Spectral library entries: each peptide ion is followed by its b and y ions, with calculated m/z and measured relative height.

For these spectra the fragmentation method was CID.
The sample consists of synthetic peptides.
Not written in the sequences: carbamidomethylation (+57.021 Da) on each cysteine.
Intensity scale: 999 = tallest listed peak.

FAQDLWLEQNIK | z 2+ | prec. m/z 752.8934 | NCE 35
(219.1128; 13) [b2]|(260.1969; 25) [y2]
(347.1714; 58) [b3]|(374.2398; 96) [y3]
(462.1983; 102) [b4]|(465.7558; 11) [y7 2+]
(502.2984; 230) [y4]|(522.2979; 1) [y8 2+]
(575.2824; 292) [b5]|(579.8113; 2) [y9 2+]
(631.3409; 542) [y5]|(643.8406; 268) [y10 2+]
(679.3591; 58) [y11 2+]|(744.4250; 759) [y6]
(761.3617; 97) [b6]|(874.4457; 245) [b7]
(930.5043; 999) [y7]|(1003.4883; 205) [b8]
(1043.5884; 175) [y8]|(1131.5470; 126) [b9]
(1158.6154; 211) [y9]|(1245.5898; 51) [b10]
(1286.6740; 30) [y10]|(1358.6740; 220) [b11]

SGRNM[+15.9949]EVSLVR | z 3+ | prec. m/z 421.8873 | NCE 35
(145.0608; 2) [b2]|(175.1190; 10) [y1]
(194.1394; 3) [y3 2+]|(208.1060; 1) [b4 2+]
(237.6554; 22) [y4 2+]|(274.1874; 83) [y2]
(281.6237; 32) [b5 2+]|(287.1896; 34) [y5 2+]
(301.1619; 7) [b3]|(346.1451; 184) [b6 2+]
(351.7109; 6) [y6 2+]|(387.2714; 280) [y3]
(395.6793; 485) [b7 2+]|(415.2048; 9) [b4]
(425.2286; 3) [y7 2+]|(439.1953; 56) [b8 2+]
(474.3035; 999) [y4]|(482.2500; 9) [y8 2+]
(495.7373; 21) [b9 2+]|(545.2715; 11) [b10 2+]
(560.3006; 20) [y9 2+]|(562.2402; 16) [b5]
(573.3719; 168) [y5]|(588.8113; 17) [y10 2+]
(691.2828; 96) [b6]|(702.4145; 25) [y6]
(790.3512; 17) [b7]|(849.4499; 1) [y7]
(877.3832; 3) [b8]|(990.4673; 1) [b9]

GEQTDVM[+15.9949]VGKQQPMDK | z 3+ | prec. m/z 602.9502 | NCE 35
(187.0713; 79) [b2]|(245.6201; 2) [y4 2+]
(262.1397; 5) [y2]|(315.1299; 46) [b3]
(393.1802; 2) [y3]|(416.1776; 35) [b4]
(437.7262; 10) [y7 2+]|(466.2369; 40) [y8 2+]
(490.2330; 59) [y4]|(515.7711; 28) [y9 2+]
(531.2045; 47) [b5]|(531.2502; 47) [b10 2+]
(589.2888; 63) [y10 2+]|(595.2795; 18) [b11 2+]
(618.2916; 19) [y5]|(630.2729; 16) [b6]
(638.8231; 201) [y11 2+]|(659.3088; 60) [b12 2+]
(696.3365; 238) [y12 2+]|(707.8352; 5) [b13 2+]
(746.8604; 803) [y13 2+]|(773.3554; 6) [b14 2+]
(777.3083; 10) [b7]|(810.8896; 999) [y14 2+]
(830.8689; 21) [b15 2+]|(874.4451; 1) [y7]
(875.4109; 2) [y15 2+]|(876.3768; 18) [b8]
(931.4666; 2) [y8]|(933.3982; 5) [b9]
(1061.4932; 1) [b10]|(1317.6104; 1) [b12]
(1492.7134; 1) [y13]

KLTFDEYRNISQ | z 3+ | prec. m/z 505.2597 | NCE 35
(147.0764; 34) [y1]|(172.1206; 1) [b3 2+]
(234.1084; 62) [y2]|(242.1863; 1) [b2]
(245.6548; 1) [b4 2+]|(303.1683; 1) [b5 2+]
(309.1719; 1) [y5 2+]|(343.2340; 1) [b3]
(347.1925; 5) [y3]|(367.6896; 4) [b6 2+]
(390.7036; 11) [y6 2+]|(449.2213; 3) [b7 2+]
(455.2249; 4) [y7 2+]|(461.2354; 9) [y4]
(490.3024; 7) [b4]|(512.7383; 1) [y8 2+]
(527.2719; 28) [b8 2+]|(584.2933; 17) [b9 2+]
(586.2725; 1) [y9 2+]|(605.3293; 8) [b5]
(617.3365; 12) [y5]|(636.7964; 2) [y10 2+]
(640.8353; 303) [b10 2+]|(684.3513; 999) [b11 2+]
(693.3384; 14) [y11 2+]|(734.3719; 15) [b6]
(780.3999; 7) [y6]|(897.4352; 1) [b7]
(909.4424; 1) [y7]

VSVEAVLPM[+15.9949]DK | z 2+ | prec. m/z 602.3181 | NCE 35
(187.1077; 13) [b2]|(262.1397; 11) [y2]
(286.1761; 10) [b3]|(310.1596; 1) [y5 2+]
(395.2124; 6) [y7 2+]|(409.1751; 14) [y3]
(415.2187; 72) [b4]|(459.7337; 8) [y8 2+]
(486.2558; 127) [b5]|(506.2279; 999) [y4]
(509.2679; 138) [y9 2+]|(552.7839; 6) [y10 2+]
(585.3243; 238) [b6]|(619.3120; 546) [y5]
(698.4083; 422) [b7]|(718.3804; 316) [y6]
(789.4175; 240) [y7]|(795.4611; 9) [b8]
(918.4601; 170) [y8]|(942.4965; 14) [b9]
(1017.5285; 65) [y9]|(1057.5234; 13) [b10]
(1104.5605; 18) [y10]

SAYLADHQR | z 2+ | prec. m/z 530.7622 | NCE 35
(159.0764; 9) [b2]|(175.1190; 78) [y1]
(278.1353; 35) [y4 2+]|(303.1775; 120) [y2]
(313.6539; 37) [y5 2+]|(322.1397; 418) [b3]
(370.1959; 208) [y6 2+]|(379.6770; 13) [b7 2+]
(435.2238; 155) [b4]|(440.2365; 446) [y3]
(443.7063; 34) [b8 2+]|(451.7276; 999) [y7 2+]
(487.2462; 168) [y8 2+]|(506.2609; 112) [b5]
(555.2634; 436) [y4]|(621.2878; 59) [b6]
(626.3005; 948) [y5]|(739.3846; 359) [y6]
(758.3468; 85) [b7]|(886.4053; 75) [b8]
(902.4479; 119) [y7]|(973.4850; 9) [y8]

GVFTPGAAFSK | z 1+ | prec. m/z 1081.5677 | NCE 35
(304.1656; 1) [b3]|(381.2133; 46) [y3]
(405.2133; 5) [b4]|(452.2504; 86) [y4]
(502.2660; 6) [b5]|(523.2875; 41) [y5]
(559.2875; 2) [b6]|(580.3090; 41) [y6]
(630.3246; 21) [b7]|(677.3617; 999) [y7]
(701.3617; 71) [b8]|(778.4094; 192) [y8]
(848.4301; 74) [b9]|(925.4778; 175) [y9]
(935.4622; 68) [b10]|(1024.5463; 5) [y10]

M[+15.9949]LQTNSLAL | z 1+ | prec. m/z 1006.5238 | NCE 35
(316.2231; 2) [y3]|(389.1853; 125) [b3]
(403.2551; 1) [y4]|(490.2330; 96) [b4]
(517.2980; 14) [y5]|(604.2759; 149) [b5]
(618.3457; 105) [y6]|(691.3079; 225) [b6]
(746.4043; 126) [y7]|(804.3920; 717) [b7]
(859.4883; 43) [y8]|(875.4291; 999) [b8]